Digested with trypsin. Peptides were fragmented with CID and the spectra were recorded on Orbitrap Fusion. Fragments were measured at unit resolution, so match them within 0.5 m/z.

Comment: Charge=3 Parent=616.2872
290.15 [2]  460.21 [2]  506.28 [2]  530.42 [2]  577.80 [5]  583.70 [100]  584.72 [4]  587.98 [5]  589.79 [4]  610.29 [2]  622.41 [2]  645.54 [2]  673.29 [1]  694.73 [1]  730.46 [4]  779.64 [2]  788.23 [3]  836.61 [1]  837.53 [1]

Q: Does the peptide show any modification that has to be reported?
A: Yes, record a TMT 6/10/11-plex tag on the N-terminus, a TMT 6/10/11-plex tag on K4 and phosphorylation on S7.

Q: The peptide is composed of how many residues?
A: It contains 11 residues.

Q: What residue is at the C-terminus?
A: The residue is arginine (R).

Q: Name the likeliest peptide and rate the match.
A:
- [TMT6plex]-DDLK[TMT6plex]EDS[Phospho]SEDR (0.95)

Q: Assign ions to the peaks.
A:
- 290.15: y(2)+
- 460.21: b(2)+
- 583.70: precursor-H3PO4+++
- 587.98: b(6)++
- 645.54: y(9)-H3PO4++
- 673.29: y(5)+
- 730.46: b(9)-H3PO4++
- 788.23: y(6)+

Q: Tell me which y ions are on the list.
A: y2, y5 and y6.

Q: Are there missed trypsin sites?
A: 1; cleavage was missed after K4.